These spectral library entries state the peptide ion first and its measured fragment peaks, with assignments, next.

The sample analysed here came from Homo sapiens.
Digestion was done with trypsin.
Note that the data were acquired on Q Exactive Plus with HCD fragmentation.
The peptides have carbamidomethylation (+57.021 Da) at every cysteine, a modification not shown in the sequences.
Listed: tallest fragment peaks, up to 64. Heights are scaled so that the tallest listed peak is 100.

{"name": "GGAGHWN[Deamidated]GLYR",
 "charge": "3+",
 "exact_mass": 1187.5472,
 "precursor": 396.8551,
 "MZ": [84.0448,84.0812,86.0968,87.0557,101.0711,102.0551,104.0530,110.0714,115.0502,120.0808,129.0657,129.1022,130.0650,136.0755,141.0653,143.1177,145.0970,147.1122,159.0912,167.0925,171.1121,175.1187,178.0609,195.0875,203.1210,207.1122,233.0917,248.1140,251.1022,266.1242,266.1859,279.0971,283.1434,288.2017,311.1380,333.2119,338.1818,359.2386,368.3008,388.6989,399.2294,412.5620,412.8942,416.2607,451.2698,456.2046,456.7267,473.7303,485.2250,487.3199,502.2401,508.2877,515.3295,537.7580,543.2870,566.2709,579.3243,584.3010,602.3140,623.3143,630.3559,749.3793,809.3924,881.4833],
 "rel": [4,7,29,17,13,3,9,18,14,18,6,14,3,100,4,43,3,5,4,6,6,19,5,21,7,5,12,3,17,12,3,20,16,3,3,3,15,5,6,4,3,3,4,39,4,4,3,7,3,3,15,18,48,8,3,3,4,3,17,21,29,8,26,4],
 "ann": ["","","immonium L/I","a2","int(GA-CO)","","","immonium H","b2","","int(GA)","","","immonium Y","","int(GL-CO)","","","immonium W","int(GH-CO)","int(GL)","y1","","int(GH)","","","","","","int(AGH)","","","","","","","y2","","","","","","","","y3","","","y7 2+","","","y8 2+","y4","","y9 2+","","y10 2+","","","","y5","","","y6",""]}
Posterior probability: 99%

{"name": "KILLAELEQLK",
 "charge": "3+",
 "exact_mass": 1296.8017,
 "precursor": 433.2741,
 "MZ": [98.9845,101.0714,102.0552,120.0807,129.1022,130.0860,136.0754,147.1125,155.1177,167.0552,169.0520,175.1182,185.1647,197.1281,197.1649,201.0867,208.9529,210.9503,215.1384,227.1751,240.0971,243.1324,258.1077,260.1963,288.1373,296.1944,315.6935,337.2598,344.9758,345.0124,346.9729,355.2701,361.0250,363.0235,370.2451,371.1903,371.2314,388.2556,415.0359,416.2592,417.0338,418.0314,427.2530,440.3574,468.3532,499.2874,511.3962,517.2982,539.3912,545.3011,630.3801,668.4364,741.4099,759.4257],
 "rel": [56,7,44,21,24,7,7,21,7,4,9,7,7,14,17,8,18,24,9,4,7,4,9,18,10,6,9,7,19,9,47,12,43,100,7,15,9,9,44,7,50,7,6,8,32,21,8,34,24,19,40,19,16,19],
 "ann": ["","immonium Q","immonium E","","y1-H2O","y1-NH3","","y1","","","","","","","","","","","","","","","","y2","","","y5 2+","b3-H2O","","","","b3","","","y3-H2O","int(LEQ)","y3-NH3","y3","","","","","int(LLAE)","a4","b4","y4-H2O","a5","y4","b5","","y5","b6","y6-H2O","y6"]}
Posterior probability: 99%

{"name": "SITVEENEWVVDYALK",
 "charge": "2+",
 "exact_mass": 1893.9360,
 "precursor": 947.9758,
 "MZ": [136.0755,147.1128,173.1285,175.1189,183.1496,201.1233,211.1441,215.1387,231.0974,241.1909,258.1447,260.1965,279.1327,284.1607,288.2031,302.1710,331.2329,373.1342,383.2293,494.2982,609.3281,635.2314,664.3467,708.3911,737.3718,807.4651,808.4201,850.4036,937.4359,939.4581,980.4844,993.5389,1050.5221,1135.5538,1154.5477,1163.6064,1236.6283,1262.6700,1263.6487,1285.5975,1365.6589,1366.6840,1494.7003],
 "rel": [19,38,92,9,8,57,14,9,40,9,20,16,17,57,33,48,20,16,32,24,32,15,15,33,16,31,17,40,100,16,16,32,73,16,24,73,30,25,17,21,36,20,51],
 "ann": ["immonium Y","y1","a2","","","b2","","int(IT)","","","","y2","","b3-H2O","","b3","y3","int(EEN)","b4-H2O","y4","y5","","","y6","","y7","","","","prec-NH3 2+","","y8","","","","","y10","","","","y11","","y12"]}
Posterior probability: 99%